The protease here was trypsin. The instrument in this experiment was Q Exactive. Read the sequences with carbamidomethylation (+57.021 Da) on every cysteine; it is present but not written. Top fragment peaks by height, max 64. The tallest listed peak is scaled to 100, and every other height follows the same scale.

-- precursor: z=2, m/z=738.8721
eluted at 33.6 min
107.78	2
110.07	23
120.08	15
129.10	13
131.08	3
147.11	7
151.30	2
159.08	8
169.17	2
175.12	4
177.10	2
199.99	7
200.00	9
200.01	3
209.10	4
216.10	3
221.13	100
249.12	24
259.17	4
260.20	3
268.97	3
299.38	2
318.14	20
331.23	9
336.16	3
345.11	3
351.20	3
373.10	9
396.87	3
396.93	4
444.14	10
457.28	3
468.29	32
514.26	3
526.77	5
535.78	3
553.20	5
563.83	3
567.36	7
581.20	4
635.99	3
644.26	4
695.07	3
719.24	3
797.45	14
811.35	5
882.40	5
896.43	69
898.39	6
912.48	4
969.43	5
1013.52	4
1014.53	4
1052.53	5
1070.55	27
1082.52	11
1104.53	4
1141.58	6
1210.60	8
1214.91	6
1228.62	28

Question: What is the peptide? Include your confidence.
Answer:
1) TFSAGTDTEVHALK | 0.99

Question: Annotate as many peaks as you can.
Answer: 147.11 (y1 +K), 260.20 (y2 +L), 331.23 (y3 +A), 468.29 (y4 +H), 567.36 (y5 +V), 797.45 (y7 +TE), 912.48 (y8 +D), 1013.52 (y9 +T), 1070.55 (y10 +G), 535.78 (y10^2), 1141.58 (y11 +A), 1228.62 (y12 +S), 249.12 (b2 +TF), 336.16 (b3 +S), 129.10 (y1-18), 1052.53 (y10-18), 526.77 (y10-18^2), 1210.60 (y12-18), 318.14 (b3-18), 221.13 (a2), 131.08 (internal SA-28), 159.08 (internal SA), 209.10 (internal HA), 216.10 (internal SAG), 110.07 (imm. H), 120.08 (imm. F)

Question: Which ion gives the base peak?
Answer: Identity of m/z 221.13: a2 - the first 2 residues (TF), charge 1+, minus CO.